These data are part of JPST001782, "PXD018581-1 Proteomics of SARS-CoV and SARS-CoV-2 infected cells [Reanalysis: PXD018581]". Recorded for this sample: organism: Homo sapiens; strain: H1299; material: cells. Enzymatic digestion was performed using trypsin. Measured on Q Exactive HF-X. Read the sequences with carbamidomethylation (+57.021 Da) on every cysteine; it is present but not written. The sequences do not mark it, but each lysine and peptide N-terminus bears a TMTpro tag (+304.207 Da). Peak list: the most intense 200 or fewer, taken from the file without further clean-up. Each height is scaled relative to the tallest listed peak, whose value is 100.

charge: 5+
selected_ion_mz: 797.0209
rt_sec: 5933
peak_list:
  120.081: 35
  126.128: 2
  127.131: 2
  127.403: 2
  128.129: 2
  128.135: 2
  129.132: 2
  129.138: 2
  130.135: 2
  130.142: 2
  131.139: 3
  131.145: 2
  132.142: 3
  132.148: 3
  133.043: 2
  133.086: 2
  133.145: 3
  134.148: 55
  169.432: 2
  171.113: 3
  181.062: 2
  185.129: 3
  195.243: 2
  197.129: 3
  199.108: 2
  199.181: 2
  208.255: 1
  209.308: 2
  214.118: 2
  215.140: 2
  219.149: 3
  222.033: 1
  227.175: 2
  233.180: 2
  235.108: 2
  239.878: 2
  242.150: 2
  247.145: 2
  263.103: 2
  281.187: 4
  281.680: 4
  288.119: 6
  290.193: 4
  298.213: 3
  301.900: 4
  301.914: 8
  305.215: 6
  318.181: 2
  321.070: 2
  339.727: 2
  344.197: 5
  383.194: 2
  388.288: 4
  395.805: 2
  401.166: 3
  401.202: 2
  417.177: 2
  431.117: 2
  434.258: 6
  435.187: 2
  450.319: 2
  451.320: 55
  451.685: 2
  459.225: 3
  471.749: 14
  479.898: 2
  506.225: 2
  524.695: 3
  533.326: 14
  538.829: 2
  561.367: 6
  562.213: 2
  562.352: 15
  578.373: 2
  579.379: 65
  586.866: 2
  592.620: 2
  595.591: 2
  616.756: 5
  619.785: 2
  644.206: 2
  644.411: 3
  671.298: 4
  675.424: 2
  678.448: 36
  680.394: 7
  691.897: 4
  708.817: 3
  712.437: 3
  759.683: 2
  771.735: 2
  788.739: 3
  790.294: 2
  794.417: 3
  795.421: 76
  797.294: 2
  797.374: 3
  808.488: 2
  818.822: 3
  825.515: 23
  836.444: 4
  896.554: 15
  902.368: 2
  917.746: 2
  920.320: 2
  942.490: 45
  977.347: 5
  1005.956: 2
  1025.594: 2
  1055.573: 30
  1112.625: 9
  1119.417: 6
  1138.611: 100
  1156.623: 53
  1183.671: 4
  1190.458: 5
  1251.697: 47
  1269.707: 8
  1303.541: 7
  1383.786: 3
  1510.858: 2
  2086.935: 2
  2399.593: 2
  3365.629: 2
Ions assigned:
- immonium F, 120.081
- reporter, 126.128
- reporter, 127.131
- reporter, 128.129
- reporter, 128.135
- reporter, 129.132
- reporter, 129.138
- reporter, 130.135
- reporter, 130.142
- reporter, 131.139
- reporter, 131.145
- reporter, 132.142
- reporter, 132.148
- immonium C(cam), 133.043
- reporter, 133.145
- reporter, 134.148
- internal-PT-CO, 171.113
- internal-AI, 185.129
- internal-LT-H2O, 197.129
- internal-PT, 199.108
- internal-IL-CO, 199.181
- internal-AAA, 214.118
- internal-LT, 215.140
- internal-VF-CO, 219.149
- internal-IL, 227.175
- internal-FD-CO, 235.108
- internal-LQ, 242.150
- internal-VF, 247.145
- internal-FD, 263.103
- y2-NH3²⁺, 281.680
- internal-ASE, 288.119
- y2²⁺, 290.193
- internal-AIL, 298.213
- cleaved tag, 305.215
- internal-AFV, 318.181
- internal-CC, 321.070
- y3²⁺, 339.727
- internal-PTSD, 401.166
- internal-LASE, 401.202
- b1, 434.258
- internal-SEAF, 435.187
- y1, 451.320
- b2, 533.326
- y2-H2O, 561.367
- internal-LQCC, 562.213
- y2-NH3, 562.352
- y2, 579.379
- y3, 678.448
- b3, 680.394
- y4-NH3, 808.488
- y4, 825.515
- y5, 896.554
- b5, 942.490
- y6, 1025.594
- b6, 1055.573
- y7, 1112.625
- b7-H2O, 1138.611
- b7, 1156.623
- y8, 1183.671
- b8-H2O, 1251.697
- b8, 1269.707
- b10, 1510.858
Possible peptides: {"EVFDFLTILQCCPTSDGAAAAILASEAFVQK": "very strong"}
Chemical formula: C166[13C]14H284N38[15N]4O54S2
Error: +3.0 ppm
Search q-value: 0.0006
Measured neutral mass: 3980.068 Da